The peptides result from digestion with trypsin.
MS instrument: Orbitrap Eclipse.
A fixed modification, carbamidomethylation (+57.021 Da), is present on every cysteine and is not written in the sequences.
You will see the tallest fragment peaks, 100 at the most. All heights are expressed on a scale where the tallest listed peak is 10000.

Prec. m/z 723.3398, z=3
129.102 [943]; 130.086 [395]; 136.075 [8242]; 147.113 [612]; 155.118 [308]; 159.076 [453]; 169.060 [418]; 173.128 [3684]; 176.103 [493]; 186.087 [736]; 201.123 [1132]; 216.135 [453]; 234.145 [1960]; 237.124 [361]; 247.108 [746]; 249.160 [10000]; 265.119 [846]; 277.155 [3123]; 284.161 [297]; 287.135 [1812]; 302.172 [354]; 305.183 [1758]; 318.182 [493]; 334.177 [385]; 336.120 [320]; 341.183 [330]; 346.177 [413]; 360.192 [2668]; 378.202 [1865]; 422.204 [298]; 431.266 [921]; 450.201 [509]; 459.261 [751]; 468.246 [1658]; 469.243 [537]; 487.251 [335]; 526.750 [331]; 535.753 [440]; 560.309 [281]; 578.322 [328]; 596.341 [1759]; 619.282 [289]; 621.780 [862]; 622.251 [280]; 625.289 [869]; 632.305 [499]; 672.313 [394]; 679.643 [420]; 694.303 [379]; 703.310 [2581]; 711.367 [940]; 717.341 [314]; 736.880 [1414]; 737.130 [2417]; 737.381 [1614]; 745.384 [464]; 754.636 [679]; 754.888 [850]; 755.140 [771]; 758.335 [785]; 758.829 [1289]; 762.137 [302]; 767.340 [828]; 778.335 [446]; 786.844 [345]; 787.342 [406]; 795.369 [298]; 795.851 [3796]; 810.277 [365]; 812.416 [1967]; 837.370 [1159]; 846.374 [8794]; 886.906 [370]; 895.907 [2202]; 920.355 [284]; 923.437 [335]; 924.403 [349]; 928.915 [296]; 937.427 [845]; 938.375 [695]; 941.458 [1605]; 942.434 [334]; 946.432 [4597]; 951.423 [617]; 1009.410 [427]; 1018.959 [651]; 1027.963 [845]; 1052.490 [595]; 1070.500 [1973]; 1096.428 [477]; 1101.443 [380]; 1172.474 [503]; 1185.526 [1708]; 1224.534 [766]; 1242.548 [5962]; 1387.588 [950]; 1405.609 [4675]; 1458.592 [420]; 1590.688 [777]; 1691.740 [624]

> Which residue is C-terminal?
K (lysine).

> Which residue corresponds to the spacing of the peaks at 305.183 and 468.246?
The spacing comes out at 163.063. That corresponds to tyrosine (Y), residue mass 163.063.

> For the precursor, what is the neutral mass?
The m/z less the proton mass (1.00728), all multiplied by 3, is 2166.998 Da.

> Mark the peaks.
{"129.102": "y1-H2O", "130.086": "y1-NH3", "136.075": "immonium Y", "147.113": "y1", "159.076": "int(TG)", "173.128": "int(TV-CO)", "186.087": "int(GQ)", "201.123": "int(TV)", "216.135": "y2-H2O", "234.145": "y2", "237.124": "int(YT-CO)", "247.108": "int(YT-H2O)", "249.160": "a2", "265.119": "int(YT)", "277.155": "b2", "284.161": "int(TVT-H2O)", "287.135": "int(TGQ)", "302.172": "int(TVT)", "305.183": "y3", "336.120": "int(YGD)", "360.192": "b3-H2O", "378.202": "b3", "450.201": "int(TGQY)", "459.261": "b4-H2O", "468.246": "y4", "526.750": "y9-H2O++", "535.753": "y9++", "560.309": "b5-H2O", "578.322": "b5", "596.341": "y5", "621.780": "y11++", "694.303": "y12-H2O++", "703.310": "y12++", "711.367": "y6", "717.341": "prec-H2O+++", "745.384": "b7-H2O", "758.335": "y13-H2O++", "758.829": "y13-NH3++", "767.340": "y13++", "786.844": "y14-H2O++", "787.342": "y14-NH3++", "795.851": "y14++", "812.416": "y7", "837.370": "y15-H2O++", "846.374": "y15++", "886.906": "y16-H2O++", "895.907": "y16++", "937.427": "y17-H2O++", "941.458": "y8", "946.432": "y17++", "1018.959": "y18-H2O++", "1027.963": "y18++", "1052.490": "y9-H2O", "1070.500": "y9", "1185.526": "y10", "1224.534": "y11-H2O", "1242.548": "y11", "1405.609": "y12", "1590.688": "y14", "1691.740": "y15"}

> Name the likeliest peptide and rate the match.
LYTVTGQYGDEETDKYASK
P(correct): 99%

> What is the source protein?
PsbP domain-containing protein 3 (KIW84_050260, A0A9D4WJ57, Pisum sativum), residues 213 to 231.

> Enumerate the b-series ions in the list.
b2, b3 and b5.